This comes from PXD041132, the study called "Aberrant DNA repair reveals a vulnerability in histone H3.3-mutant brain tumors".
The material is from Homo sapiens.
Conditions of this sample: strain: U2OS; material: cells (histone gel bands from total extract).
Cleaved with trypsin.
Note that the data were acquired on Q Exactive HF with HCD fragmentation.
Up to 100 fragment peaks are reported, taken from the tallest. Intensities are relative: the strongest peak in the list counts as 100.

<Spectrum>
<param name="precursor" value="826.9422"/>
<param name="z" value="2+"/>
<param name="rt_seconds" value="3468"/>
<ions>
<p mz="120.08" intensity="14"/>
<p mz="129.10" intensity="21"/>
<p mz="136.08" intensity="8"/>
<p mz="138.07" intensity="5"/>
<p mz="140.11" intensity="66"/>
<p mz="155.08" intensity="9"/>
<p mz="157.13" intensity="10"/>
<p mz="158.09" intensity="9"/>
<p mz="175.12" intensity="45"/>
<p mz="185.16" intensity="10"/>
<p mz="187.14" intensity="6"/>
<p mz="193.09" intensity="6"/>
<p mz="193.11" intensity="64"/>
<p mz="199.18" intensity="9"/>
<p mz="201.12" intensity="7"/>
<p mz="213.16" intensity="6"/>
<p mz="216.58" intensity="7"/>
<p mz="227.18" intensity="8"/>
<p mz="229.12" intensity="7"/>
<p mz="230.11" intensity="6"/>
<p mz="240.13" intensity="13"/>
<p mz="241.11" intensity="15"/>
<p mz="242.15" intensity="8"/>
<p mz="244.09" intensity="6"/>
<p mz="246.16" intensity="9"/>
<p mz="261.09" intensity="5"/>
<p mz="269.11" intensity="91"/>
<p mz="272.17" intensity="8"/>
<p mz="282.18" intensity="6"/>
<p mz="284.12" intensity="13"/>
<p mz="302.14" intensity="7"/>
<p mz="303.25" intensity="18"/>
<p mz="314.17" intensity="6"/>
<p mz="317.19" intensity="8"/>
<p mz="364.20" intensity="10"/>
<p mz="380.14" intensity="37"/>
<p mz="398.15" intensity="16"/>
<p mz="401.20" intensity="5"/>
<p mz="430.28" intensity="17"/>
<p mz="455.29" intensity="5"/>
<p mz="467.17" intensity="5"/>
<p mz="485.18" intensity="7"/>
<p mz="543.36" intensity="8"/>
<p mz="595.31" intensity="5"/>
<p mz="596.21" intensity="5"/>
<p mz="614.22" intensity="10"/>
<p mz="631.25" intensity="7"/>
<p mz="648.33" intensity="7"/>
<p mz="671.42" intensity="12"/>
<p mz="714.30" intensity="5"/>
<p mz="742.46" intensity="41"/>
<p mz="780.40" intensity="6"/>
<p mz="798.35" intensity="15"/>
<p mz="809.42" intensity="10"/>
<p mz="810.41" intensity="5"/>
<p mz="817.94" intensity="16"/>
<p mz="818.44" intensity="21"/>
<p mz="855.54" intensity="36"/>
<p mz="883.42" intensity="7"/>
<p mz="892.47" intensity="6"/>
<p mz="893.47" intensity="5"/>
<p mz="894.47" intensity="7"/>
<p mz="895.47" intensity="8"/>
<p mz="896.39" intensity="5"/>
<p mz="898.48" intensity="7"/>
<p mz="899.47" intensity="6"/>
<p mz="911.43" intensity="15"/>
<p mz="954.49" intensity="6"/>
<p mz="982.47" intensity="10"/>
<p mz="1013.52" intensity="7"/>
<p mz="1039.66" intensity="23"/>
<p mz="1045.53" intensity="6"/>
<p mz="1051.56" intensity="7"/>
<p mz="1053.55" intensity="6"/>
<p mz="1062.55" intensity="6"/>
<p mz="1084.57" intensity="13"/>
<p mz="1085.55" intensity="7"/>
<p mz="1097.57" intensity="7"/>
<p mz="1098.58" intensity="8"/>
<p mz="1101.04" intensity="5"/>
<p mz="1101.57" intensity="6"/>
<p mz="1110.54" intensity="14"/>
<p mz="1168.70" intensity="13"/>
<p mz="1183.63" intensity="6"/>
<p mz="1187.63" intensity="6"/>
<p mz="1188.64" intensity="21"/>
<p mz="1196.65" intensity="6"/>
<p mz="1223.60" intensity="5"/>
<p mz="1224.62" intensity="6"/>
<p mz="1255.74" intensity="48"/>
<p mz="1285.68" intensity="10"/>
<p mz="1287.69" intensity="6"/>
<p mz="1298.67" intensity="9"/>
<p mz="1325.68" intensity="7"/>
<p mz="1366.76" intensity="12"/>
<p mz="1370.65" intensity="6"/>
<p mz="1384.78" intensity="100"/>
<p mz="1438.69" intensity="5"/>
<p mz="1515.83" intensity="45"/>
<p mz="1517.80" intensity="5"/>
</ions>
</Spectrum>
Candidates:
1) HMESEK(+56.03)LAQILAAR	90%
Mods: propionylation on K6 | Mass error: -1.0 ppm | Matched intensity: 54% | Backbone bonds with an ion: 13 of 13 | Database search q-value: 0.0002 | Source protein: Deubiquitinase OTUD6B (OTUD6B, Q8N6M0) | Species: Homo sapiens | Observed mass: 1651.870 Da
Peak labels:
* 1384.78 = y12
* 269.11 = b2
* 1255.74 = y11
* 1515.83 = y13
* 175.12 = y1
* 742.46 = y7
* 380.14 = b3-H2O
* 855.54 = y8
* 1039.66 = y9
* 818.44 = precursor-H2O²⁺ isotope
* 430.28 = y4
* 817.94 = precursor-H2O²⁺
* 398.15 = b3
* 798.35 = b6
* 241.11 = a2
* 911.43 = b7
* 1168.70 = y10
* 1366.76 = y12-H2O
* 671.42 = y6
* 614.22 = b5
* 982.47 = b8
* 158.09 = y1-NH3
* 199.18 = int(IL-CO)
* 246.16 = y2
* 317.19 = y3
* 543.36 = y5
* 227.18 = int(IL)
* 242.15 = int(QI)
* 485.18 = b4
* 314.17 = int(EK(+56.03))
* 467.17 = b4-H2O
* 596.21 = b5-H2O
* 1223.60 = b10
* 401.20 = int(SEK(+56.03))
* 261.09 = int(ME)